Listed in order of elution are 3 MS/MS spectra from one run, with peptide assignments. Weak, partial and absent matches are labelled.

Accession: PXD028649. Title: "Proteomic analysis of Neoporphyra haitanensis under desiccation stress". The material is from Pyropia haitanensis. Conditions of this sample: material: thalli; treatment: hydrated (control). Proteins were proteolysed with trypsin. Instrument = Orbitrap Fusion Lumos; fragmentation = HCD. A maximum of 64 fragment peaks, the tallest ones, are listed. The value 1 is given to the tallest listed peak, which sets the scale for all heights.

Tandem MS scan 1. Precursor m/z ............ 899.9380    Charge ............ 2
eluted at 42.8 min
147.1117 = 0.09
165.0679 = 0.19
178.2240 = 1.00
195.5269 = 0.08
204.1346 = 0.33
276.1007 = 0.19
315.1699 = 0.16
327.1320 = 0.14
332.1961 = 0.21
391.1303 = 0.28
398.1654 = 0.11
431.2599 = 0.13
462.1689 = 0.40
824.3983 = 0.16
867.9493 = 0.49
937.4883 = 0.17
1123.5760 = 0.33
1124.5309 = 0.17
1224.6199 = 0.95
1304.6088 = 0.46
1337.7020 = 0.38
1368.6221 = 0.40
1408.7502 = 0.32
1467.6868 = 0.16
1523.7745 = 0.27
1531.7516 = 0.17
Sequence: M[Oxidation]QDAITSVINAADVQGK plus a sodium ion in place of a proton (+21.982 Da), site not determined - probable, 90%
Measured neutral mass: 1797.861 Da
Ion assignments: 147.1117 y1+, 204.1346 y2+, 332.1961 y3+, 431.2599 y4+, 824.3983 y8+, 937.4883 y9+, 1123.5760 y11+, 1224.6199 y12+, 1337.7020 y13+, 1408.7502 y14+, 1523.7745 y15+, 276.1007 b2+, 391.1303 b3+, 462.1689 b4+, 1368.6221 b13+, 1467.6868 b14+, 315.1699 y3-NH3+, 327.1320 b3-CH4SO+, 1304.6088 b13-CH4SO+, 1531.7516 b15-CH4SO+

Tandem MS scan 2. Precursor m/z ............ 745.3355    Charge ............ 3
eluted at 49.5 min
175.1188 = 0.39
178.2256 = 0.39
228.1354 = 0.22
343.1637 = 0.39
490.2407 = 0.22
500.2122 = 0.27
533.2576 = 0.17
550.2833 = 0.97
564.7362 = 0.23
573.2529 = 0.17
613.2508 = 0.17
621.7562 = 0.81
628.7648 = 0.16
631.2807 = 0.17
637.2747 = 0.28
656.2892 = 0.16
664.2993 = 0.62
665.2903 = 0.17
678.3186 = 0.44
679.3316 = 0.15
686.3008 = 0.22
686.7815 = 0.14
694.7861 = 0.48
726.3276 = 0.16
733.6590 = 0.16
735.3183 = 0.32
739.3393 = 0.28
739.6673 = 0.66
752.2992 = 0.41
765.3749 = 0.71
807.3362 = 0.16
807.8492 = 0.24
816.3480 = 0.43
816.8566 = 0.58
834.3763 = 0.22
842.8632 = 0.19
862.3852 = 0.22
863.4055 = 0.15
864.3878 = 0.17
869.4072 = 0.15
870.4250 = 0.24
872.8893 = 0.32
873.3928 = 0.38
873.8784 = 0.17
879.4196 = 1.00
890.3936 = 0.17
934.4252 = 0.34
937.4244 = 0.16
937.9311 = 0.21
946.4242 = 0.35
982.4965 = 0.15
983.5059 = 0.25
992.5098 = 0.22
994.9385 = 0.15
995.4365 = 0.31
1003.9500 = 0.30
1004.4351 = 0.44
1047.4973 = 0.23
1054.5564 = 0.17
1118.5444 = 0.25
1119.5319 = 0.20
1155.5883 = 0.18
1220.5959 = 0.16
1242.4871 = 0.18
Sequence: GGLDFLKDDENINSQPFMR with a calcium ion in place of two protons (+37.947 Da) (unlocalised) - probable, 90%
Measured neutral mass: 2232.985 Da
Ion assignments: 175.1188 y1+, 550.2833 y4+, 765.3749 y6+, 879.4196 y7+, 992.5098 y8+, 637.2747 y10++, 694.7861 y11++, 752.2992 y12++, 816.3480 y13++, 872.8893 y14++, 946.4242 y15++, 726.3276 y18+++, 228.1354 b3+, 343.1637 b4+, 564.7362 b10++, 621.7562 b11++, 735.3183 b13++, 842.8632 b15++, 533.2576 y4-NH3+, 862.3852 y7-NH3+, 628.7648 y10-NH3++, 807.3362 y13-H2O++, 937.4244 y15-H2O++, 994.9385 y16-H2O++, 739.3393 precursor-H2O+++, 739.6673 precursor-NH3+++, 816.8566 y13++ isotope, 873.3928 y14++ isotope, 937.9311 y15-H2O++ isotope, 995.4365 y16-H2O++ isotope

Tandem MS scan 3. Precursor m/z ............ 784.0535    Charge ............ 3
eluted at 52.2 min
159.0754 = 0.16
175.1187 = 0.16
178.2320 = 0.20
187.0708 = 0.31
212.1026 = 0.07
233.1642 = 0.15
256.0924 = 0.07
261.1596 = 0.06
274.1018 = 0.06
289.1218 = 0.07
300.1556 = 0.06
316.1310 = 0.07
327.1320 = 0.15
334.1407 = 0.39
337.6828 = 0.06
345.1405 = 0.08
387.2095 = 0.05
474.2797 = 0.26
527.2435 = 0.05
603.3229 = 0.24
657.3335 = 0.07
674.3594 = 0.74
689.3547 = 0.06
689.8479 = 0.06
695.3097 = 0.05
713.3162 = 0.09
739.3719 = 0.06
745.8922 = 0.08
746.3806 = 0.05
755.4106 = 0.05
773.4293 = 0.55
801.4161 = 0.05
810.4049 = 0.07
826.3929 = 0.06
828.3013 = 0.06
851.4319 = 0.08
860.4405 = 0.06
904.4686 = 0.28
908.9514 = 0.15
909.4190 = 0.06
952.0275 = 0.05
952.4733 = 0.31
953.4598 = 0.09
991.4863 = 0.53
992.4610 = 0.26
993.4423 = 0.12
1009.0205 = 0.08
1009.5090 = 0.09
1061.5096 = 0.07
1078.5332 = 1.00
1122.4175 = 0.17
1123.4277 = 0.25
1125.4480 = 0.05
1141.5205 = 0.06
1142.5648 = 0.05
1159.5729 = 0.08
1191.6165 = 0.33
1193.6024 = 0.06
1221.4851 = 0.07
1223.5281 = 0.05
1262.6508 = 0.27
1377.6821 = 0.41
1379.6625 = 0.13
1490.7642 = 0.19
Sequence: GEFLSN[Ammonia-loss]TQLDALSSMVAEGNKR - favoured, 65% or GEFLSNTQ[Ammonia-loss]LDALSSMVAEGNKR - outside chance, 10%
Measured neutral mass: 2349.139 Da
Ion assignments for the leading candidate: 175.1187 y1+, 474.2797 y4+, 603.3229 y5+, 674.3594 y6+, 337.6828 y6++, 773.4293 y7+, 904.4686 y8+, 1078.5332 y10+, 1191.6165 y11+, 1262.6508 y12+, 1377.6821 y13+, 1490.7642 y14+, 745.8922 y14++, 860.4405 y16++, 908.9514 y17++, 952.4733 y18++, 187.0708 b2+, 334.1407 b3+, 657.3335 y6-NH3+, 755.4106 y7-H2O+, 1061.5096 y10-NH3+, 851.4319 y16-H2O++, 316.1310 b3-H2O+, 1141.5205 b11-H2O+, 159.0754 a2+, 233.1642 internal-FL-CO, 261.1596 internal-FL, 300.1556 internal-LDA, 327.1320 internal-N[Ammonia-loss]TQ